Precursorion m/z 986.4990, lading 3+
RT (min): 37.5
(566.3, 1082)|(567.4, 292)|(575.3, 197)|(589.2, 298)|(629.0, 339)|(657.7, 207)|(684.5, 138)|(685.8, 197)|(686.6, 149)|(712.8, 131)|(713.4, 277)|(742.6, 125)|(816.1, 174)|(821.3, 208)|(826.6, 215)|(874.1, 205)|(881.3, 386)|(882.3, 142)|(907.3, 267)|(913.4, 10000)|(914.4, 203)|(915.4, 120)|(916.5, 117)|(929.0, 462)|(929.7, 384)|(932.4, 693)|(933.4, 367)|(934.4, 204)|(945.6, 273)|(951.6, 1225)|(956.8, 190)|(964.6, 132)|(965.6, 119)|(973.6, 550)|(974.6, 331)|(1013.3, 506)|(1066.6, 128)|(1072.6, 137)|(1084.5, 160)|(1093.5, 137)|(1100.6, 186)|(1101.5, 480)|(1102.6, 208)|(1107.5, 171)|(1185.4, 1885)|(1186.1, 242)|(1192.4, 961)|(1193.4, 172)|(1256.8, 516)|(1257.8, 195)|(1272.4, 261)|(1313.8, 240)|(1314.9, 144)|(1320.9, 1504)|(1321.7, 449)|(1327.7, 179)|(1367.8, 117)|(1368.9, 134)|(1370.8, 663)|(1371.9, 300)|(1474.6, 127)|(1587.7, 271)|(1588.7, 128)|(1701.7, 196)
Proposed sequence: YGPPC[Propionamide]PSC[Carbamidomethyl]PAPEFLGGPSVFLFPPKPK
Match confidence: 0.90
Mods: propionamide on C5 and carbamidomethylation on C8
Elemental formula: C141H205N31O35S2
Share of listed intensity explained: 69%
Backbone bonds with an ion: 14 of 26
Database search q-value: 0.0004
Species: Homo sapiens
Measured neutral mass: 2956.475 Da
Order not shown by the fragments: Y1-G2, P6-C8, P9-A10, P11-F13, P17-V19, P23-K27
Marked peaks: y5 at 566.3; y5 iso1 at 567.4; b5 at 589.2; y11(2+) at 629.0; y6 at 713.4; y7 at 826.6; y25(3+) at 913.4; y17(2+) at 929.0; b8 at 933.4; y8 at 973.6; y8 iso1 at 974.6; y19(2+) at 1013.3; b10 at 1101.5; b10 iso1 at 1102.6; y22(2+) at 1185.4; y11 at 1256.8; y11 iso1 at 1257.8; y23(2+) at 1272.4; y12 at 1313.8; y12 iso1 at 1314.9; y24(2+) at 1320.9; y13 at 1370.8; y13 iso1 at 1371.9; b13 at 1474.6; b14 at 1587.7; b14 iso1 at 1588.7

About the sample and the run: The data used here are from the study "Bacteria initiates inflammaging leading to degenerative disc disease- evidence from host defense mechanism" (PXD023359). The biological material was derived from Homo sapiens. Sample details: clinical group: herniated disc. Digestion enzyme: trypsin. Note that the data were acquired on LTQ Orbitrap Velos with CID fragmentation. Low-resolution MS/MS; allow 0.5 m/z on fragment masses.